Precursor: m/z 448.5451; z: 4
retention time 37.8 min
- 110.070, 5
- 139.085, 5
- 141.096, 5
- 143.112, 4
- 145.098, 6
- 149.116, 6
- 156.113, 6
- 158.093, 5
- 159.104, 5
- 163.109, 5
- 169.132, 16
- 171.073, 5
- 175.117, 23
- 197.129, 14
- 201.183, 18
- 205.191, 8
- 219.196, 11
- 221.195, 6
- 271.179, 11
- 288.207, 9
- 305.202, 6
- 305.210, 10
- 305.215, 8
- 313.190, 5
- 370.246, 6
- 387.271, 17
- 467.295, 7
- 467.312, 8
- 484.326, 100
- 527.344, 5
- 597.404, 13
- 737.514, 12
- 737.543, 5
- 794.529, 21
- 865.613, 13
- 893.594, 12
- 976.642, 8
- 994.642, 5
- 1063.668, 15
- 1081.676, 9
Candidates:
#1 [+304.2054]-K[+304.2054]GVTSILPVLR (prob. 0.99)
Modified residues: an iTRAQ 8-plex tag on the N-terminus and an iTRAQ 8-plex tag on K1
Chemical formula: C68[13C]14H147N21[15N]2O20
Error: -5.0 ppm
Share of listed intensity explained: 71%
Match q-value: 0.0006
Measured neutral mass: 1790.151 Da
Stretches of unproven order: none
Peak assignments: y1-NH3+ (158.093); PV-CO internal (169.132); y1+ (175.117); PV internal (197.129); y2-NH3+ (271.179); y2+ (288.207); whole tag (305.210); y3-NH3+ (370.246); y3+ (387.271); y4-NH3+ (467.295); y4+ (484.326); y5+ (597.404); b1+ (737.514); b2+ (794.529); a3+ (865.613); b3+ (893.594); b4-H2O+ (976.642); b4+ (994.642); b5-H2O+ (1063.668); b5+ (1081.676)

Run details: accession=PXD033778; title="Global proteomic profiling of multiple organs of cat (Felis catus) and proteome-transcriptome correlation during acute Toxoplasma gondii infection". The biological source of the sample is Felis catus. Peptides were produced with trypsin as the protease. Mass spectrometer used: TripleTOF 5600.